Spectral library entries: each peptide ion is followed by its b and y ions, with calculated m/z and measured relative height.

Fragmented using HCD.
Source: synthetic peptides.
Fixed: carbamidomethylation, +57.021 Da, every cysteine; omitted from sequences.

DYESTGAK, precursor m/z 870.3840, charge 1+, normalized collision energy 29
275.17 61 y3
376.22 48 y4
408.14 8 b3
463.25 100 y5
592.29 28 y6
653.24 31 b6
724.28 39 b7
755.36 90 y7

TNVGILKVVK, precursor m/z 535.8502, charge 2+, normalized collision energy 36
147.11 16 y1
216.10 100 b2
246.18 9 y2
315.17 5 b3
345.25 10 y3
372.19 5 b4
378.77 3 y7++
428.30 3 y8++
473.34 11 y4
485.27 2 b5
485.33 2 y9++
586.43 19 y5
598.36 2 b6
699.51 8 y6
756.53 49 y7
825.52 4 b8
855.60 18 y8
924.59 1 b9
969.65 2 y9

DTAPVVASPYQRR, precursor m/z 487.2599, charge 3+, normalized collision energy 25
217.08 7 b2
288.12 1 b3
439.24 5 y7++
488.77 16 y8++
538.30 11 y9++
586.83 100 y10++
622.34 36 y4

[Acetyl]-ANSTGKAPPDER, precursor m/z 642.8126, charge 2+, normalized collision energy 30
175.12 15 y1
228.10 18 b2
304.16 100 y2
315.13 10 b3
406.72 2 y7++
416.18 3 b4
419.19 6 y3
435.23 3 y8++
473.20 3 b5
485.75 5 y9++
516.24 8 y4
529.27 8 y10++
586.29 5 y11++
601.29 2 b6
613.29 86 y5
672.33 35 b7
684.33 48 y6
769.38 2 b8
812.43 11 y7
869.45 31 y8
970.50 14 y9
981.46 11 b10
1057.53 5 y10

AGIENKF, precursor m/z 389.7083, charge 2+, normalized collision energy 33
129.07 53 b2
166.09 41 y1
242.15 11 b3
294.18 100 y2
325.68 9 y5++
408.22 65 y3
537.27 85 y4
650.35 15 y5
707.37 38 y6

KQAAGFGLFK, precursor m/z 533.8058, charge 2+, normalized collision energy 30
147.11 26 y1
257.16 8 b2
294.18 32 y2
328.20 6 b3
370.21 2 y7++
399.24 4 b4
407.27 5 y3
456.26 2 b5
460.75 16 b9++
464.29 14 y4
469.76 4 y9++
611.36 5 y5
660.35 8 b7
668.38 20 y6
739.41 31 y7
773.43 21 b8
810.45 100 y8
920.50 26 b9
938.51 64 y9